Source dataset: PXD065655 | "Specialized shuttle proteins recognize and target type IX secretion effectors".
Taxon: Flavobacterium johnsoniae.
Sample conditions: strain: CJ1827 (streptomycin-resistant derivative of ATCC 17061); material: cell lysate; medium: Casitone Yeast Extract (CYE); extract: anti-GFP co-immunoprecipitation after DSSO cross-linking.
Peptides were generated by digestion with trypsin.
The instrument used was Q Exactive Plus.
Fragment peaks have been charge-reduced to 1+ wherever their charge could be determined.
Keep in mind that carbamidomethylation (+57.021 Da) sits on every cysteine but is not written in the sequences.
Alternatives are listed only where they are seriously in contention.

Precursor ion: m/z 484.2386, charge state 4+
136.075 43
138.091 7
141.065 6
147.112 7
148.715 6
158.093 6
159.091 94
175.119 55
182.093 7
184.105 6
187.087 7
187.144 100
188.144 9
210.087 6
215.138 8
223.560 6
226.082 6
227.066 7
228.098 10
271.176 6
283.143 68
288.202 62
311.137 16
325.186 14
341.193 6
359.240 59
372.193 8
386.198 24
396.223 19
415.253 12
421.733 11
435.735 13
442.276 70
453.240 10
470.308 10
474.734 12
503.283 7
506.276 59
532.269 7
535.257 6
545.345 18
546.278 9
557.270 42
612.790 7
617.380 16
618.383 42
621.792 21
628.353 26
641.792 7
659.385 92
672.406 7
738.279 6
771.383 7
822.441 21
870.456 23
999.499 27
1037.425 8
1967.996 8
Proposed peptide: TIGHHGPAVENEWM[Oxidation]ALR (99%)
Modifications: oxidation on M14
Calculated monoisotopic mass: 1932.9265 Da
Precursor mass error: -0.6 ppm
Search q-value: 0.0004
Protein's organism: Flavobacterium johnsoniae
Measured neutral mass: 1932.925 Da
Order taken from the database: T1-I2, G3-H5, G6-A8
Annotated peaks:
a2: 187.14
immonium W: 159.09
y4-64: 442.28
y2: 288.20
y3: 359.24
y4: 506.28
y1: 175.12
b11^2: 557.27
b10: 999.50
y5-64: 628.35
b8^2: 386.20
b9: 870.46
b12^2: 621.79
internal GPAV: 325.19
b9^2: 435.74
b5: 546.28
b2: 215.14
b8: 771.38
b12-18^2: 612.79
y1-17: 158.09
y2-17: 271.18